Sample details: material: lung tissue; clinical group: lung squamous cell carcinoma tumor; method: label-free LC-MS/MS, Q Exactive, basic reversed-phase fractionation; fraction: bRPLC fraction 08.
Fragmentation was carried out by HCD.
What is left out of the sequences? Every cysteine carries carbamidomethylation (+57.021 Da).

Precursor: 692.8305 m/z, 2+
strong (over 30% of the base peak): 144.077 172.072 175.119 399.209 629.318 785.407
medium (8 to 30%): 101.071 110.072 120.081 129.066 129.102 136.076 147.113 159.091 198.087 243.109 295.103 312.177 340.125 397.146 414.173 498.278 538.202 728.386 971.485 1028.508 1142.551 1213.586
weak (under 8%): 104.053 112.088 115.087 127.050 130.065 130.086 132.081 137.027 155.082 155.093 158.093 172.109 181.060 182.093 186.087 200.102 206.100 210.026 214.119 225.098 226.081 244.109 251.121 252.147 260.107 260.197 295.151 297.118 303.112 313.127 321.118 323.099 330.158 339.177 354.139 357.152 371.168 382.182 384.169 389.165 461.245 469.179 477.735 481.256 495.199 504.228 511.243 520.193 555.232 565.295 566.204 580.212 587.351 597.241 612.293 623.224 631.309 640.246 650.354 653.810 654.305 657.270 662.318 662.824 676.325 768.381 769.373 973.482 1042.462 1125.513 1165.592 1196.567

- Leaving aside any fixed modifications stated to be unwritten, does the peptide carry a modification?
  Yes: carbamylation on the N-terminus.

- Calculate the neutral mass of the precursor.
  Neutral mass = 2 × (m/z − 1.00728) = 1383.646 Da.

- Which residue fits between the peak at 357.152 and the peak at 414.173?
  A gap of 57.021 fits glycine (G), residue mass 57.021.

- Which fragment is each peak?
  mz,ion
175.119,y1
312.177,y2
399.209,y3
498.278,y4
629.318,y5
728.386,y6
785.407,y7
971.485,y8
1028.508,y9
1142.551,y10
1213.586,y11
172.072,b1
243.109,b2
357.152,b3
414.173,b4
657.270,b6
158.093,y1-NH3
295.151,y2-NH3
382.182,y3-NH3
481.256,y4-NH3
612.293,y5-NH3
768.381,y7-NH3
477.735,y8-NH3++
1196.567,y11-NH3
225.098,b2-H2O
226.081,b2-NH3
340.125,b3-NH3
397.146,b4-NH3
640.246,b6-NH3
144.077,a1
186.087,int. AN
244.109,int. GW
101.071,imm. Q
104.053,imm. M
110.072,imm. H
112.088,imm. R-NH3
159.091,imm. W

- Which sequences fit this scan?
  [Carbamyl]-QANGWGVMVSHR 0.99

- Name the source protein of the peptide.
  Alpha-enolase (ENO1, P06733), residues 361 to 372.

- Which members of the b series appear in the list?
  b1, b2, b3, b4 and b6.

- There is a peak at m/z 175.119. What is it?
  m/z 175.119 represents y1, namely the last residue (R), charge 1+.